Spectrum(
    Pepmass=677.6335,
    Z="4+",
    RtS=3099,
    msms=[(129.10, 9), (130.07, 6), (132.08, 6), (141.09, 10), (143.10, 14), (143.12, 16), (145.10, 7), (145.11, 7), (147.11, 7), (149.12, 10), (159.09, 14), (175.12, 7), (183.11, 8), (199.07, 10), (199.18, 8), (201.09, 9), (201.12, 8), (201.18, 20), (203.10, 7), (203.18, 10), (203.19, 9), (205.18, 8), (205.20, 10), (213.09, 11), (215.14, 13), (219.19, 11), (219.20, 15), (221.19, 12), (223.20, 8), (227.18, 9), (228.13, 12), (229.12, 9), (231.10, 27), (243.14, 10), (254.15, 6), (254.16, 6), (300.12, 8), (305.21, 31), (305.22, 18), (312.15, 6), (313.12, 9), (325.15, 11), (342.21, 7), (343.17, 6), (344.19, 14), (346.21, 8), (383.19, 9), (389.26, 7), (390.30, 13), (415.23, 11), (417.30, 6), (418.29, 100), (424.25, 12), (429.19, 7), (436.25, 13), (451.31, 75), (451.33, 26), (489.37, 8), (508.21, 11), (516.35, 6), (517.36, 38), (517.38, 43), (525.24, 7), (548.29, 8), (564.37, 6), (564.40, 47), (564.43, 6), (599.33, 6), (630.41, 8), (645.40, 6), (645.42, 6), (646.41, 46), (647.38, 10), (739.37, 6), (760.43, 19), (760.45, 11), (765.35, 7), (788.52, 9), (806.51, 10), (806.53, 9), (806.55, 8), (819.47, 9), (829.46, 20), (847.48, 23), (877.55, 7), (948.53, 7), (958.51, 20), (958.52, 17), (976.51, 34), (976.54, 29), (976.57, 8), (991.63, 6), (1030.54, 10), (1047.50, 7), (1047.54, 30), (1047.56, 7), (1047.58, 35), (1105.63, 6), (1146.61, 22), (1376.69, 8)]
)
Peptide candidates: {"(itraq8)-IVENSEAVTEILNNAELLK(itraq8)": "99%"}
Precursor error: -8.0 ppm; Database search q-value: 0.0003; From protein: 26S proteasome non-ATPase regulatory subunit 5 (PSMD5, A0ABI7X074); Organism: Felis catus; Residues whose order the peaks leave open: T9-E10, E16-L17
Fragment matches:
* 305.21 = intact tag
* 390.30 = a1
* 418.29 = b1
* 451.31 = y1
* 489.37 = a2
* 517.36 = b2
* 564.40 = y2
* 646.41 = b3
* 760.45 = b4
* 788.52 = y4-H2O
* 806.53 = y4
* 829.46 = b5-H2O
* 847.48 = b5
* 877.55 = y5
* 958.51 = b6-H2O
* 976.51 = b6
* 991.63 = y6
* 1030.54 = b7-NH3
* 1047.56 = b7
* 1105.63 = y7
* 1146.61 = b8
* 1376.69 = b10

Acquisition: Origin (species): Felis catus. The sample: time: 7 days post-infection. Digestion was done with trypsin. Mass spectrometer: TripleTOF 5600.